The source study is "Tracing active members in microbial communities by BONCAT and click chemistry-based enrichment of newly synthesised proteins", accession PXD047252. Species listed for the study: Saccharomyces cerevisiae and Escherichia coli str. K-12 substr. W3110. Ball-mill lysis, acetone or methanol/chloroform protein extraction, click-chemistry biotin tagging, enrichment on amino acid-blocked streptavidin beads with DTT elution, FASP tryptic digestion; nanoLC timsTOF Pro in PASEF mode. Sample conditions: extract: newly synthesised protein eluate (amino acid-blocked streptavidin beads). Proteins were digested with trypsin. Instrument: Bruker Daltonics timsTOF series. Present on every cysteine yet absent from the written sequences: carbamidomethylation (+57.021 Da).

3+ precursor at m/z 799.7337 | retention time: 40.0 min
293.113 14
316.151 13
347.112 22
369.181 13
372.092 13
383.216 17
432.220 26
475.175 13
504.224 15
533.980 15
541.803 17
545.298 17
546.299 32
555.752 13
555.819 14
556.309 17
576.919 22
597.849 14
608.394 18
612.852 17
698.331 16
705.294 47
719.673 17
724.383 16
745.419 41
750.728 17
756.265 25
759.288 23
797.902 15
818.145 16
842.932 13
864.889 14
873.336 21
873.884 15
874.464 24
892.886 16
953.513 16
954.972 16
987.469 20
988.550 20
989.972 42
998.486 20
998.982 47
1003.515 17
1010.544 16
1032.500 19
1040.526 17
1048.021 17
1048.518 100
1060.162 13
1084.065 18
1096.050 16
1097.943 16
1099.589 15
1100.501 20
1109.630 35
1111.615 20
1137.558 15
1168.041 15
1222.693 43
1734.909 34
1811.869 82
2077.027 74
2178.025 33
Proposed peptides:
1. AMEAPLRQIVLNCGEEPSVVAN: highly likely, 85%
Formula: C101H169N29O34S2; Calculated monoisotopic mass: 2396.1828 Da; Precursor error: -1.5 ppm; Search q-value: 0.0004
Annotated peaks: b9 at 1010.54, b10 at 1109.63, b11 at 1222.69, b16 at 1811.87, b17++ at 954.97, b18++ at 998.49, b19++ at 1048.02, y7-NH3 at 698.33, b10-H2O++ at 546.30, b18-NH3++ at 989.97, b19-H2O at 2077.03, b18++ isotope at 998.98